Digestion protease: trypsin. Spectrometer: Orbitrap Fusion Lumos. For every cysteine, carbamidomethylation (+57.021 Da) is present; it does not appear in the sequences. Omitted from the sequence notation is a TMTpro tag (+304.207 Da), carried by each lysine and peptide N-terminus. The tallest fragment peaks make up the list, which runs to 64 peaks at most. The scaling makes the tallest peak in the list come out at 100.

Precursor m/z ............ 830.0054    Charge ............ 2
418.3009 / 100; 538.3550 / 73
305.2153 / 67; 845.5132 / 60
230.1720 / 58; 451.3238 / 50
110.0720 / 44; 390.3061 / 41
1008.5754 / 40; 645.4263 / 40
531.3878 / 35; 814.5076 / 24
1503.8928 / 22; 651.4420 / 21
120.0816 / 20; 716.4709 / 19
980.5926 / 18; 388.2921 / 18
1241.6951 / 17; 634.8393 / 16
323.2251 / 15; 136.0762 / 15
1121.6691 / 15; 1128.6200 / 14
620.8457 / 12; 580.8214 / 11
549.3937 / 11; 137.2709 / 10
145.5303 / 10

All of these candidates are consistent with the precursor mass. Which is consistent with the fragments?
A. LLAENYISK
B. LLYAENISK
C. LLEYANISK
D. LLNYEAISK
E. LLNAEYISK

E, that is, LLNAEYISK. b and y ions that find a matching peak: 11 for A, 9 for B, 9 for C, 10 for D and 13 for E.

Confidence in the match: 0.99
Fragment annotation: 418.3009 b1, 538.3550 y2, 305.2153 cleaved tag, 845.5132 b5, 451.3238 y1, 390.3061 a1, 1008.5754 b6, 645.4263 b3, 531.3878 b2, 814.5076 y4, 651.4420 y3, 716.4709 b4, 1241.6951 y8, 136.0762 immonium Y, 1121.6691 b7, 1128.6200 y7